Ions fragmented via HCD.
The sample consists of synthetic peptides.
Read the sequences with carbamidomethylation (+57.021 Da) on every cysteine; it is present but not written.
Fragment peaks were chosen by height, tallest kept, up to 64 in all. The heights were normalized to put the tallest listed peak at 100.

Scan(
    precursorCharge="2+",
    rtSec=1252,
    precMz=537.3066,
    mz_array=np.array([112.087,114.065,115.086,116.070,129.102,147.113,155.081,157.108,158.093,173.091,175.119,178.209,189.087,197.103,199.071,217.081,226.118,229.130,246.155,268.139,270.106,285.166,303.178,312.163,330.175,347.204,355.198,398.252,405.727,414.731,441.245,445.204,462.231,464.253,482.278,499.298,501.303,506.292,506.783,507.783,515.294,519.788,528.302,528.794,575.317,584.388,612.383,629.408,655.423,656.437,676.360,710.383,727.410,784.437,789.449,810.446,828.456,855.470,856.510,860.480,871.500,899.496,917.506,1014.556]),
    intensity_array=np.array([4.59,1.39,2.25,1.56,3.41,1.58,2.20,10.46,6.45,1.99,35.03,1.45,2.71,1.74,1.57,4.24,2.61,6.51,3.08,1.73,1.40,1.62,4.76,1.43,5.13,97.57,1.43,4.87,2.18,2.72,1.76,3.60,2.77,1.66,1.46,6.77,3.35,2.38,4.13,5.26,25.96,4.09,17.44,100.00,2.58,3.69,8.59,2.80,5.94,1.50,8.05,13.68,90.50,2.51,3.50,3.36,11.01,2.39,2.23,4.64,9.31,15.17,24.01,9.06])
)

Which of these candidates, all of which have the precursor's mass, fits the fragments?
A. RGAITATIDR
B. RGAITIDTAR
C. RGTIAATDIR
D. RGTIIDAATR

Option B. Matches among the b and y ions: 10 for A, 17 for B, 6 for C and 6 for D.

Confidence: confident
Fragment matches: 112.087 (imm R-NH3) | 155.081 (internal TA-H2O) | 157.108 (y1-H2O) | 158.093 (y1-NH3) | 173.091 (internal TA) | 175.119 (y1) | 189.087 (internal DT-CO) | 197.103 (b2-NH3) | 199.071 (internal DT-H2O) | 217.081 (internal DT) | 229.130 (y2-NH3) | 246.155 (y2) | 268.139 (b3-NH3) | 285.166 (b3) | 330.175 (y3-NH3) | 347.204 (y3) | 398.252 (b4) | 405.727 (b8-H2O^2) | 414.731 (b8^2) | 441.245 (b9-H2O^2) | 445.204 (y4-NH3) | 462.231 (y4) | 499.298 (b5) | 528.302 (parent-H2O^2) | 528.794 (parent-NH3^2) | 575.317 (y5) | 584.388 (a6) | 612.383 (b6) | 676.360 (y6) | 710.383 (b7-NH3) | 727.410 (b7) | 789.449 (y7) | 810.446 (b8-H2O) | 828.456 (b8) | 860.480 (y8) | 871.500 (a9) | 899.496 (b9) | 917.506 (y9)